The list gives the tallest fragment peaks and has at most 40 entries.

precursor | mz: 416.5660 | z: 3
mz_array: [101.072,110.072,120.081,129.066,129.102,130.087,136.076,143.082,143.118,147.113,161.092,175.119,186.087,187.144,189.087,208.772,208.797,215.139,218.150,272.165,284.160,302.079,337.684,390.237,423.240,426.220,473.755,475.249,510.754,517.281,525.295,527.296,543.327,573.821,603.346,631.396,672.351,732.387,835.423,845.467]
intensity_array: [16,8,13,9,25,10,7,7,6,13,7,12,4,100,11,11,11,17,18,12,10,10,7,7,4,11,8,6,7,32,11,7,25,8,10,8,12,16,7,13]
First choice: TLSTLEKQEAK
Assignment confidence: 99%
PTMs: none | Elemental formula: C53H94N14O20 | Precursor mass error: -0.6 ppm | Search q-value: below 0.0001 | Taxon: Liquorilactobacillus nagelii | Neutral mass: 1246.676 Da | Residues the ladder does not order: S3-T4, Q8-E9
Peak identities:
- 101.07: immonium Q
- 129.10: y1-H2O
- 130.09: y1-NH3
- 147.11: y1
- 161.09: int. ST-CO
- 187.14: a2
- 189.09: int. ST
- 215.14: b2
- 218.15: y2
- 284.16: b3-H2O
- 423.24: y7^2
- 475.25: y4
- 517.28: y9^2
- 573.82: y10^2
- 603.35: y5
- 732.39: y6
- 845.47: y7

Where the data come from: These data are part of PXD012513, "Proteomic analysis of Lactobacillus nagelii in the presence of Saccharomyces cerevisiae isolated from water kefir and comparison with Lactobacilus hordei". Sample details: organism: Liquorilactobacillus hordei; strain: TMW 1.1822; material: whole culture cells; treatment: none (single culture); time: 10 hour; medium: water kefir medium. For digestion, trypsin was used. Which instrument and fragmentation? Q Exactive HF and HCD.